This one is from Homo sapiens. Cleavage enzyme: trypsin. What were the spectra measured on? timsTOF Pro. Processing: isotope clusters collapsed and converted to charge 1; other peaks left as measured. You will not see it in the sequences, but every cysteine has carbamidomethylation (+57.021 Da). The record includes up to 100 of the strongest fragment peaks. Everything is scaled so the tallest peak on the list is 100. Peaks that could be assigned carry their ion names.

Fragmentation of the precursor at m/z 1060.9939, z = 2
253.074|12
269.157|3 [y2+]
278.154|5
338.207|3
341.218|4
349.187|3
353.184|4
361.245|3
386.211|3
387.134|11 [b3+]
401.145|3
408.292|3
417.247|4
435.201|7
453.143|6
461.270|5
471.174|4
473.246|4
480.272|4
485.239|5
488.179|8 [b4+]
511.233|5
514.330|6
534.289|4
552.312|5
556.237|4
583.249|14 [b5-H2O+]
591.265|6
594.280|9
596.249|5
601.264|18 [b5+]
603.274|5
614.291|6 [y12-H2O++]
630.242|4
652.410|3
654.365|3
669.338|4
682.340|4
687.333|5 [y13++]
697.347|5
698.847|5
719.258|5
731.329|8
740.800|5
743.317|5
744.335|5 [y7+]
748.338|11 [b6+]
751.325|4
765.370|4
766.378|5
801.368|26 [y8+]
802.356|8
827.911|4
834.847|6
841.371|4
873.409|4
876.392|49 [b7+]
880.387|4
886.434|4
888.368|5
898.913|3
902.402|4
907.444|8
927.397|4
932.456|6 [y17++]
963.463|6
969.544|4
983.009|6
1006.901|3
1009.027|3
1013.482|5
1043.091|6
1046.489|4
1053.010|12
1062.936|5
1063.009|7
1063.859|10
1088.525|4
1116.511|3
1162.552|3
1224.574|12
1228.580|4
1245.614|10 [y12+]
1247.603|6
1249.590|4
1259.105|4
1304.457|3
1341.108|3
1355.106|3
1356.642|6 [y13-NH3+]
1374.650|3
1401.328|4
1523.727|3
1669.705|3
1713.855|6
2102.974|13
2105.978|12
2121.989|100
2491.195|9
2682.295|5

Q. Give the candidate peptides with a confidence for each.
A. CPETLFQPSFIGMESAGIH (0.99)